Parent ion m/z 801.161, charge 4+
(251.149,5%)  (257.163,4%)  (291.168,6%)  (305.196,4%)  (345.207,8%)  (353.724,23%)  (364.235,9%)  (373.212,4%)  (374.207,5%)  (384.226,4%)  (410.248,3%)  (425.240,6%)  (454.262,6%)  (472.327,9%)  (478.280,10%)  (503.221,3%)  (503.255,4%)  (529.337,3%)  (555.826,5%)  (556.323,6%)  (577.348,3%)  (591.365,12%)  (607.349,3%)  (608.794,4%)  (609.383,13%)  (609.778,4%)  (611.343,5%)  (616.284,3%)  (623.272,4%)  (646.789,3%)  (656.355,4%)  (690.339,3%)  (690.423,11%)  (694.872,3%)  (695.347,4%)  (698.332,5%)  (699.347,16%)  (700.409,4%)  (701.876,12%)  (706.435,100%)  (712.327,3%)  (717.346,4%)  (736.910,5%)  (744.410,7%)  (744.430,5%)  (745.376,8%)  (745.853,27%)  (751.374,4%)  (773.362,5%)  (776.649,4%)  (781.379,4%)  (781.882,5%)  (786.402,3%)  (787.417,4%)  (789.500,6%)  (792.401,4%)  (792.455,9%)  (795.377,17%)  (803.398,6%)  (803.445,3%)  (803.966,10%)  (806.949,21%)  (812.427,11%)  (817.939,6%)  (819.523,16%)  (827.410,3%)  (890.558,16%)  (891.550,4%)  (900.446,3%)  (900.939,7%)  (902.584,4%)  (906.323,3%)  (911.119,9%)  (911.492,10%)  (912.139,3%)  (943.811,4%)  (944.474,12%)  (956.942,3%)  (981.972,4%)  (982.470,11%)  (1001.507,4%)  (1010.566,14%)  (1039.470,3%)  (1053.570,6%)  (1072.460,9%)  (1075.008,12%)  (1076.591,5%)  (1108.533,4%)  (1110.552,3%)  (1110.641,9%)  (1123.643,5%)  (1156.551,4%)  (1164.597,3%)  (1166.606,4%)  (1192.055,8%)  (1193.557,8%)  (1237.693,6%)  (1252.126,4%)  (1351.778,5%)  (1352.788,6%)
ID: TTGIVLDSGDGVTHDVPIYEGYALPHAILR, carrying a sodium ion in place of a proton (+21.982 Da) at an undetermined site (prob. 0.40)
Annotated peaks: 305.196 = y5^2 | 345.207 = y6-NH3^2 | 353.724 = y6^2 | 373.212 = b4 | 374.207 = internal PIY | 425.240 = internal DVPI | 454.262 = b5-H2O | 472.327 = y4 | 503.255 = internal PIYE | 555.826 = y10^2 | 556.323 = y10^2 13C | 609.383 = y5 | 611.343 = y11-H2O^2 | 701.876 = y12^2 | 706.435 = y6 | 745.853 = b15^2 | 787.417 = b8 | 795.377 = b16^2 | 806.949 = y14^2 | 819.523 = y7 | 890.558 = y8 | 900.446 = b18^2 | 943.811 = y26^3 | 981.972 = b19^2 | 1075.008 = b21^2 | 1110.641 = y10 | 1156.551 = b22^2 | 1192.055 = b23^2

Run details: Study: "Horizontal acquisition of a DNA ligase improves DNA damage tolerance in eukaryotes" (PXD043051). The sample was sourced from Adineta vaga. Soluble protein extraction by Dounce lysis, dialysis, FASP tryptic digestion, nanoUHPLC (C18 25 cm) on timsTOF Pro (Bruker) nanoLC-MS/MS. Digest: trypsin. The instrument was timsTOF Pro.